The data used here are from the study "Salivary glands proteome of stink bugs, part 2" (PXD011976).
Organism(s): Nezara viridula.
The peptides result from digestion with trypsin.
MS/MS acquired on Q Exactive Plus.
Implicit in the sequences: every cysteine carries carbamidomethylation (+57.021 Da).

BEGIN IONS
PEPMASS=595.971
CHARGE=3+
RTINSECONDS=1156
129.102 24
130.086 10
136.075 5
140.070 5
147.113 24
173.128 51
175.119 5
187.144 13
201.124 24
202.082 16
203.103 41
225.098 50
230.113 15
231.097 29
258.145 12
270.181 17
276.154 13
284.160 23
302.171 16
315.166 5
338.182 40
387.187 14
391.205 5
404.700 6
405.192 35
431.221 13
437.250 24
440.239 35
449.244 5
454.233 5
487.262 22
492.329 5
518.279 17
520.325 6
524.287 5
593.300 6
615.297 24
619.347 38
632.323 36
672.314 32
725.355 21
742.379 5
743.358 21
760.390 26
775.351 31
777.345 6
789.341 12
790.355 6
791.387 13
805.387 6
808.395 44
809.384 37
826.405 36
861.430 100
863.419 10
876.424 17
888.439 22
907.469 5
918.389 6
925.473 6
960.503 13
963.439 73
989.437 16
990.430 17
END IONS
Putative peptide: SHLVSSGGTVTQNIEEK
ID confidence: secure
Chemical formula: C74H124N22O29
Calculated mass: 1784.8905 Da
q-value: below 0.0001
Species: Nezara viridula
Order taken from the database: S1-H2, S6-G8
Assignments:
- y1, 147.113
- y2, 276.154
- y3, 405.192
- y3^2, 203.103
- y4, 518.279
- y5, 632.323
- y6, 760.390
- y7, 861.430
- y7^2, 431.221
- y8, 960.503
- b2, 225.098
- b3, 338.182
- b4, 437.250
- b5, 524.287
- b8, 725.355
- b9, 826.405
- b10, 925.473
- y1-H2O, 129.102
- y1-NH3, 130.086
- y2-H2O, 258.145
- y3-H2O, 387.187
- y5-NH3, 615.297
- y6-H2O, 742.379
- y6-NH3, 743.358
- b6-H2O, 593.300
- b9-H2O, 808.395
- b9-H2O^2, 404.700
- b10-H2O, 907.469
- b10-H2O^2, 454.233
- TV-CO internal, 173.128
- TV internal, 201.124
- SGG internal, 202.082
- TQ internal, 230.113
- TVT-H2O internal, 284.160
- TVT internal, 302.171
- GGTV internal, 315.166